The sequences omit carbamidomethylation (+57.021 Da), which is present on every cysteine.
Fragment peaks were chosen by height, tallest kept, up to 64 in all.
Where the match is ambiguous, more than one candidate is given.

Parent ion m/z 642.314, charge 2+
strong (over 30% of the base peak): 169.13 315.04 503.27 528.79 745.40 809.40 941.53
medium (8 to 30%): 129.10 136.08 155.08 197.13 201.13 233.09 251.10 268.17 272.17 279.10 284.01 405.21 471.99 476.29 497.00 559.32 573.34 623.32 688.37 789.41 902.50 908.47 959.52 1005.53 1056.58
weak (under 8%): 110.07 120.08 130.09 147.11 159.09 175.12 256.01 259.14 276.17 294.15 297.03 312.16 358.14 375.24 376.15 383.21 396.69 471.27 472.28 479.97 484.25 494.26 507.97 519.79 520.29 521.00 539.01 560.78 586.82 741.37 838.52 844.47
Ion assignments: 175.12 -> y1, 276.17 -> y2, 375.24 -> y3, 476.29 -> y4, 623.32 -> y5, 809.40 -> y6, 405.21 -> y6²⁺, 908.47 -> y7, 1005.53 -> y8, 503.27 -> y8²⁺, 560.78 -> y9²⁺, 279.10 -> b2, 376.15 -> b3, 259.14 -> y2-NH3, 559.32 -> y5-CH4SO, 745.40 -> y6-CH4SO, 396.69 -> y6-NH3²⁺, 844.47 -> y7-CH4SO, 941.53 -> y8-CH4SO, 471.27 -> y8-CH4SO²⁺, 494.26 -> y8-H2O²⁺, 358.14 -> b3-H2O, 251.10 -> a2, 169.13 -> internal PV-CO, 197.13 -> internal PV, 201.13 -> internal TV, 312.16 -> internal DPV, 383.21 -> internal PVW, 136.08 -> imm(Y), 159.09 -> imm(W)
Best candidate: YDPVWM(ox)TVTR (almost certain, 99%)
Modifications: oxidation on M6; Explained intensity: 62%; Source protein: DNA repair protein complementing XP-C cells (XPC, Q01831); Taxon: Homo sapiens; Neutral mass: 1282.613 Da; Order not shown by the fragments: none

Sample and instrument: Taxonomy: Homo sapiens. The peptides result from digestion with trypsin. The fragments were produced by HCD.